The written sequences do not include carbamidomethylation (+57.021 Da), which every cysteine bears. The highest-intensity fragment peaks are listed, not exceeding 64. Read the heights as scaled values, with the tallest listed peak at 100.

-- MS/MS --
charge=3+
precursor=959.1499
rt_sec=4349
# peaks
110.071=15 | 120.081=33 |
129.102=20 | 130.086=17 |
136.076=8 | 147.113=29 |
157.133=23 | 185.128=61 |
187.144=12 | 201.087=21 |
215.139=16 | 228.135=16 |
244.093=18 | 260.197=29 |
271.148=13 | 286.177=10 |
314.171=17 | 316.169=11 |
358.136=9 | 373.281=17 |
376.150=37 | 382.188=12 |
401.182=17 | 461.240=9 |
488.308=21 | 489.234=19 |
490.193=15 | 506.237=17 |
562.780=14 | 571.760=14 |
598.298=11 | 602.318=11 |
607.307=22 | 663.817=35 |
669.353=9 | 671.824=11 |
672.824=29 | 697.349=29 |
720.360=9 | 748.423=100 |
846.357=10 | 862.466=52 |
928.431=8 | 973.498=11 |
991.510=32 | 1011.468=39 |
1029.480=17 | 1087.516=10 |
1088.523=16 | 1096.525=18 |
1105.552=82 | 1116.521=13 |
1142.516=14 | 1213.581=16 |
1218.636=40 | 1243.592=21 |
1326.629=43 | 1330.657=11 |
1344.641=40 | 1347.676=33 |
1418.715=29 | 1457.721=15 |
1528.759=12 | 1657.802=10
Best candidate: IAMPFHPSNTFTIAELNENPYDILK
Confidence: 0.99
Next best: -
Mods: none | Calculated mass: 2874.4262 Da | Error: +0.6 ppm | Intensity explained: 82% | Backbone bonds with an ion: 17 of 24 | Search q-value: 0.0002 | Measured neutral mass: 2874.428 Da
Peak annotations:
748.423 y6
1105.552 y9
185.128 b2
862.466 y7
1326.629 b12-H2O
1344.641 b12
1218.636 y10
376.150 int. PYD
663.817 b12-H2O++
1347.676 y11
120.081 Imm-F
991.510 y8
672.824 b12++
1418.715 y12
147.113 y1
697.349 b6
260.197 y2
157.133 a2
201.087 int. AE
488.308 y4
1243.592 b11
129.102 y1-H2O
489.234 b9-H2O++
1096.525 b10
244.093 int. NE
373.281 y3
130.086 y1-NH3
314.171 int. IAE
215.139 int. TI
1088.523 y9-NH3
228.135 int. LN
490.193 int. NPYD
110.071 Imm-H
1457.721 b13
187.144 y3++
1528.759 b14
382.188 int. PFH
602.318 int. PYDIL
1330.657 y11-NH3
973.498 y8-H2O
316.169 b3
286.177 int. TIA
1657.802 b15
358.136 int. NEN
720.360 b13-H2O++
669.353 a6
136.076 Imm-Y

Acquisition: Protein digestion was performed with trypsin. Instrument: Orbitrap Exploris 480; fragmentation: HCD.